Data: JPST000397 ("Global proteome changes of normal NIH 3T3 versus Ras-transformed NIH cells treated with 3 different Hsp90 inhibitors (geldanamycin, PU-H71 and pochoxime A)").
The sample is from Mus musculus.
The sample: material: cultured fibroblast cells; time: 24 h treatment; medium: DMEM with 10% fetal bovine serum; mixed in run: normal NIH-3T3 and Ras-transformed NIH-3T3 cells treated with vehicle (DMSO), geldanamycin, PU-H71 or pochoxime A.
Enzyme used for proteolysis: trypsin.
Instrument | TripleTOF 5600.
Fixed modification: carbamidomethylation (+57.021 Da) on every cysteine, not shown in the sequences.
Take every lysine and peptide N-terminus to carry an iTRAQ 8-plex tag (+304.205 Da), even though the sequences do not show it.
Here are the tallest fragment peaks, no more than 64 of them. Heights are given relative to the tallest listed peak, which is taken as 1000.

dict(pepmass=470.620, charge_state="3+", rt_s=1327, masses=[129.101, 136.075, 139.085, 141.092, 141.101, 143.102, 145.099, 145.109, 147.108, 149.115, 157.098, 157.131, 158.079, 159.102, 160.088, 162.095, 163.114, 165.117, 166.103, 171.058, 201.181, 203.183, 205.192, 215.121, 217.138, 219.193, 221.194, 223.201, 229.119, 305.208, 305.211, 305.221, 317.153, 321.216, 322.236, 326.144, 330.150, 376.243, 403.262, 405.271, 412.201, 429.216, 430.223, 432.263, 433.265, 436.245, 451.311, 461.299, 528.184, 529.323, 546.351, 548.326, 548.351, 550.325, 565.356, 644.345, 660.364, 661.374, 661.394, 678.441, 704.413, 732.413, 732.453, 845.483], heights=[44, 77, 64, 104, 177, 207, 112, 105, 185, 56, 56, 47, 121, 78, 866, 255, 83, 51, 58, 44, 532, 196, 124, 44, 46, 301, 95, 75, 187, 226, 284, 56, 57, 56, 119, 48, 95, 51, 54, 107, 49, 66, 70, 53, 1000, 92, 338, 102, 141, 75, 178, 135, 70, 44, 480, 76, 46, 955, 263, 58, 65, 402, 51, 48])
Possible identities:
1) QLDALNK 75%
2) QLDAINK 25%
The I/L forms fit the peaks equally well.
Peak labels (top candidate): cleaved tag = 305.21, a1 = 405.27, b1 = 433.27, y1 = 451.31, b2-NH3 = 529.32, b2 = 546.35, y2-NH3 = 548.33, y2 = 565.36, b3-NH3 = 644.35, b3 = 661.37, y3 = 678.44, a4 = 704.41, b4 = 732.41, y4-NH3 = 732.45, b5 = 845.48